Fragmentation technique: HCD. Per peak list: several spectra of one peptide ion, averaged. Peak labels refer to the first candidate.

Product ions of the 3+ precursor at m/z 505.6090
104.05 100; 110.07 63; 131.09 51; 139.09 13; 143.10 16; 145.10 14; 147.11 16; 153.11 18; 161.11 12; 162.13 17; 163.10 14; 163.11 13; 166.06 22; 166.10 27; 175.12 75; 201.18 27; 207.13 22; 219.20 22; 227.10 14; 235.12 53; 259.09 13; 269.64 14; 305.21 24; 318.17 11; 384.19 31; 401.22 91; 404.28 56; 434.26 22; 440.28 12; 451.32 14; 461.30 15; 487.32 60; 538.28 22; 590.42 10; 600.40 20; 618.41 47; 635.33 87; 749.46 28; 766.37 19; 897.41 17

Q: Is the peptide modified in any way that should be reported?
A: Yes, this peptide has an iTRAQ 8-plex tag on the N-terminus.

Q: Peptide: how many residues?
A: The peptide is 10 residues long.

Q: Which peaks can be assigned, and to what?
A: 104.05 M immonium | 110.07 H immonium | 175.12 y1 | 207.13 internal PH-CO | 227.10 internal PE | 235.12 internal PH | 269.64 y4++ | 305.21 intact tag | 318.17 y5++ | 384.19 y3-NH3 | 401.22 y3 | 404.28 b1 | 487.32 b2-H2O | 538.28 y4 | 590.42 a3 | 600.40 b3-H2O | 618.41 b3 | 635.33 y5 | 749.46 b4 | 766.37 y6 | 897.41 y7

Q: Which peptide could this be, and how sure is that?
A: [iTRAQ8plex]-VTIMMPHPER [0.99]